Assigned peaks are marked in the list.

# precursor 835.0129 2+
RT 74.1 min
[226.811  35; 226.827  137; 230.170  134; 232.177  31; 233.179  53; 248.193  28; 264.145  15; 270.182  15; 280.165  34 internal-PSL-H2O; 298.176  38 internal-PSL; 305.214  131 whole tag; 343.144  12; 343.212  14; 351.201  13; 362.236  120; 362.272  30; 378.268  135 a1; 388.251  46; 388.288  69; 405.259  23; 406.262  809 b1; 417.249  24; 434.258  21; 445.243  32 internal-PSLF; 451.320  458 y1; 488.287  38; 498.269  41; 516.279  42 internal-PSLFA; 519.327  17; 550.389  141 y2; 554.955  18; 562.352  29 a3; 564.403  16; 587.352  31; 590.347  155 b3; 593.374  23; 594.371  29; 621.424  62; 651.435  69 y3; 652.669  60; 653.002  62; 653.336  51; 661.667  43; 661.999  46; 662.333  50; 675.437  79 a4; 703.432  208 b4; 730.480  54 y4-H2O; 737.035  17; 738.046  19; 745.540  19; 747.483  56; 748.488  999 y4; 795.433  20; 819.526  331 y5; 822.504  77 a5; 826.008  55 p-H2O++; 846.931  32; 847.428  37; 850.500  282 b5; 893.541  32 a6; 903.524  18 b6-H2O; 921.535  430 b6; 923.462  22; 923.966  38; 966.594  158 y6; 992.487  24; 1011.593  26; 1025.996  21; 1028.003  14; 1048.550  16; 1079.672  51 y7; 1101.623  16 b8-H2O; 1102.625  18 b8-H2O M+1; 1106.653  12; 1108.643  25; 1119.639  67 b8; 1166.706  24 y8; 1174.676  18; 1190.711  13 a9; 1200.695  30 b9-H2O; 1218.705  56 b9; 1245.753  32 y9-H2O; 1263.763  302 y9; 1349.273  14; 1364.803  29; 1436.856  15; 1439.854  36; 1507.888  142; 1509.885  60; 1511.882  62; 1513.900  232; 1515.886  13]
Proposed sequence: (+304.21)-TPSLFAPTVK(+304.21) [very high]
Formula: C66[13C]14H131N13[15N]4O20
Calculated mass: 1668.0107 Da
Bonds covered: 9 of 9
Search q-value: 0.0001
Protein match: PilC bacterial type II secretion system protein (pilC, Q6MMW2)
Location: 55-64

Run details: Source organism: Bdellovibrio bacteriovorus HD100. Digestion protease: trypsin. Data acquired on Orbitrap Fusion Lumos.